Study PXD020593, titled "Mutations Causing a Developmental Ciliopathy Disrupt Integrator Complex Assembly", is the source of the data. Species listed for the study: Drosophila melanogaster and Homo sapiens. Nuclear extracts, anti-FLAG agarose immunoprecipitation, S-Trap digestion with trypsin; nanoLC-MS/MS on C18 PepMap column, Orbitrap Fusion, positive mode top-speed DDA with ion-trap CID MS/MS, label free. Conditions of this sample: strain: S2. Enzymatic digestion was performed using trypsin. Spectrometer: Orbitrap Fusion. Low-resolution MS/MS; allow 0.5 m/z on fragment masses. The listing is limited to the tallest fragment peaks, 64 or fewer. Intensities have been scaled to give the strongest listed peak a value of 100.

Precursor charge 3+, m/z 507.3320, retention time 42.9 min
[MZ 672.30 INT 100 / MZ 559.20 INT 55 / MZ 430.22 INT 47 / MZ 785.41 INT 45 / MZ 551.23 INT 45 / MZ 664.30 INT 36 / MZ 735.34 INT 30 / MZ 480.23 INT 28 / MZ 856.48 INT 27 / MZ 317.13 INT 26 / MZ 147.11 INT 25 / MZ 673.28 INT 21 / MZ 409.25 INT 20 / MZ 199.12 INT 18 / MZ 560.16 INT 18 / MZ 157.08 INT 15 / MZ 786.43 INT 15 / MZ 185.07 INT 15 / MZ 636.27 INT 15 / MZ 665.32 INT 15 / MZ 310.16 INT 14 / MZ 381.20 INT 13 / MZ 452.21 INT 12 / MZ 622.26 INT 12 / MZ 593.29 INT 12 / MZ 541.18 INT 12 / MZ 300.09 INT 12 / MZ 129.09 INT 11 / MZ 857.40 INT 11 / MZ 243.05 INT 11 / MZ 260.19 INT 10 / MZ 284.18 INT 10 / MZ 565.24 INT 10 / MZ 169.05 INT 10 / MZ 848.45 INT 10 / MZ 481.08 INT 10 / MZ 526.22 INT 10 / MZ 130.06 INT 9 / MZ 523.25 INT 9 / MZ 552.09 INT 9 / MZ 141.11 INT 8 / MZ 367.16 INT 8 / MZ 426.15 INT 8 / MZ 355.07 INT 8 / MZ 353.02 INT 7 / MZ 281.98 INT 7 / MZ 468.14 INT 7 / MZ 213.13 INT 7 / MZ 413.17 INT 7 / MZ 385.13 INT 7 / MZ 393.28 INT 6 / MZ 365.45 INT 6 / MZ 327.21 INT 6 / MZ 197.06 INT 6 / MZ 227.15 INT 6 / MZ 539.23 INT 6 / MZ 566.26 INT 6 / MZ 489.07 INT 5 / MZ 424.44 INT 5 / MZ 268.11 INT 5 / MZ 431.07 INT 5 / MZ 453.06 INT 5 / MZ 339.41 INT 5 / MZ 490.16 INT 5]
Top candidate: APVLVALALIELGLK - high
Monoisotopic mass: 1518.9749 Da; Share of listed intensity explained: 69%; Source protein: PRL-1 phosphatase (PRL-1, O61722); Precursor neutral mass: 1518.974 Da
Peaks accounted for: [(672.30, "y6"), (559.20, "y5"), (430.22, "y4"), (785.41, "y7"), (551.23, "b6"), (664.30, "b7"), (735.34, "b8"), (480.23, "b5"), (856.48, "y8"), (317.13, "y3"), (147.11, "y1"), (673.28, "y6 isotope"), (560.16, "y5 isotope"), (786.43, "y7 isotope"), (665.32, "b7 isotope"), (381.20, "b4"), (452.21, "a5"), (593.29, "b12-18^2"), (300.09, "y3-17"), (857.40, "y8 isotope"), (243.05, "y2-17"), (260.19, "y2"), (169.05, "b2"), (848.45, "b9"), (481.08, "b5 isotope"), (523.25, "a6"), (552.09, "b6 isotope"), (413.17, "y4-17"), (393.28, "y7^2"), (268.11, "b3"), (431.07, "y4 isotope")]